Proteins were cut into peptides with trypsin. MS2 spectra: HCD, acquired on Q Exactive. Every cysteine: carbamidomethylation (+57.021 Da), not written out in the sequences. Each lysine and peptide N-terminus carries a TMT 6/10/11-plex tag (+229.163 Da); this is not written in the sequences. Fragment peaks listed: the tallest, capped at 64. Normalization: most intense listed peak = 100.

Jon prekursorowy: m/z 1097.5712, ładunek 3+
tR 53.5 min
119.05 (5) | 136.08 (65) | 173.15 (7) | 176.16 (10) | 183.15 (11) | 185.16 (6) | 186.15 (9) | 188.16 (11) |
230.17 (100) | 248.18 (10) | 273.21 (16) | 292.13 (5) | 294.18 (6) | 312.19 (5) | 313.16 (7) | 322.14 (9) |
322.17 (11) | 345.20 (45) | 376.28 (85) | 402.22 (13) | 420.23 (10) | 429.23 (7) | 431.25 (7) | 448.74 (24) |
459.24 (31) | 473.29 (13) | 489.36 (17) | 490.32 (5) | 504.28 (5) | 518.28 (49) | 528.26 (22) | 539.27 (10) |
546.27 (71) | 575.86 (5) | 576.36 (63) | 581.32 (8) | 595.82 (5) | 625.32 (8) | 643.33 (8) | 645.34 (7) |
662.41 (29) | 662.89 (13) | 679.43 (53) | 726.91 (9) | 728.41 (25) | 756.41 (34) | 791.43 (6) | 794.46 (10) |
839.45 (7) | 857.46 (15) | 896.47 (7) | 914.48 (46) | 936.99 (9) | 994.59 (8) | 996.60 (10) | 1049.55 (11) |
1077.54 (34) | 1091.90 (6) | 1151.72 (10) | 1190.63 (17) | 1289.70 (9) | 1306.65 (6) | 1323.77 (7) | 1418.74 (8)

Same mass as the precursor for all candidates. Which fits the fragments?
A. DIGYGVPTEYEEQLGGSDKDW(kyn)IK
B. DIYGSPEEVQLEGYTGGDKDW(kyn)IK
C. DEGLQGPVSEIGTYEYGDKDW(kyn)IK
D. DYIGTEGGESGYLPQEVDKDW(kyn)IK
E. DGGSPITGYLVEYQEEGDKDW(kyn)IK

Answer: E
The b and y ion matches total 8 for A, 9 for B, 9 for C, 8 for D and 23 for E.

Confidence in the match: 0.90
Ion assignments: 136.08: imm. Y, 230.17: cleaved tag, 292.13: int(YQ), 294.18: int(PIT-H2O), 312.19: int(PIT), 322.14: int(TGY), 345.20: b1, 376.28: y1, 402.22: b2, 431.25: a3, 459.24: b3, 473.29: int(DK), 489.36: y2, 518.28: a4, 528.26: b4-H2O, 546.27: b4, 576.36: y5++, 625.32: b5-H2O, 643.33: b5, 645.34: int(GDKD), 662.41: y3-NH3, 679.43: y3, 726.91: y8++, 728.41: a6, 756.41: b6, 791.43: y9++, 794.46: y4, 839.45: b7-H2O, 857.46: b7, 896.47: b8-H2O, 914.48: b8, 936.99: y11++, 1049.55: a9, 1077.54: b9, 1091.90: parent-NH3+++, 1151.72: y5, 1190.63: b10, 1289.70: b11, 1306.65: b20++, 1323.77: y7, 1418.74: b12